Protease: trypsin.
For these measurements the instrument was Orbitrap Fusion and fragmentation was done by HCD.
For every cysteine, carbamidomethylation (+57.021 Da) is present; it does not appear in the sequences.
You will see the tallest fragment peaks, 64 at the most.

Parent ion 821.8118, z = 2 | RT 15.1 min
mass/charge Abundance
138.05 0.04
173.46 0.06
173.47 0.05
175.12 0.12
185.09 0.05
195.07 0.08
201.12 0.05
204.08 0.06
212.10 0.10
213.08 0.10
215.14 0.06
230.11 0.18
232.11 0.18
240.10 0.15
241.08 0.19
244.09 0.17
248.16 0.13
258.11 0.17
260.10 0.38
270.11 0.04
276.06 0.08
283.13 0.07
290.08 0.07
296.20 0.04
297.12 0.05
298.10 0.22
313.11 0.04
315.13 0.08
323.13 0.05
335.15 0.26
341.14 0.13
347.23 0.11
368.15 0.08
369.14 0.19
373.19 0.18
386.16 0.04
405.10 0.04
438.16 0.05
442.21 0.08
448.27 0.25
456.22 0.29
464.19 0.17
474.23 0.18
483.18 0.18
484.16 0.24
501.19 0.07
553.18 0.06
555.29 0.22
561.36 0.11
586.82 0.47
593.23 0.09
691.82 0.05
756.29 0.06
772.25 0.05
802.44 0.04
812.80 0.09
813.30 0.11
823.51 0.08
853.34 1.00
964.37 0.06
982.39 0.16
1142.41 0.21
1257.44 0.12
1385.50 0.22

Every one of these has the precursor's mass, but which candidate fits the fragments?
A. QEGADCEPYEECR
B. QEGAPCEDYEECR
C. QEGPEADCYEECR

It's A: QEGADCEPYEECR.

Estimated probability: 0.99
Annotation: 175.12 = y1, 335.15 = y2, 464.19 = y3, 593.23 = y4, 756.29 = y5, 853.34 = y6, 982.39 = y7, 1142.41 = y8, 1257.44 = y9, 1385.50 = y11, 258.11 = b2, 315.13 = b3, 386.16 = b4, 501.19 = b5, 964.37 = y7-H2O, 240.10 = b2-H2O, 241.08 = b2-NH3, 297.12 = b3-H2O, 298.10 = b3-NH3, 368.15 = b4-H2O, 369.14 = b4-NH3, 483.18 = b5-H2O, 484.16 = b5-NH3, 772.25 = b7-H2O, 230.11 = a2, 812.80 = prec-H2O++, 244.09 = internal GAD, 276.06 = internal DC, 290.08 = internal CE, 405.10 = internal DCE, 813.30 = prec-H2O++ M+1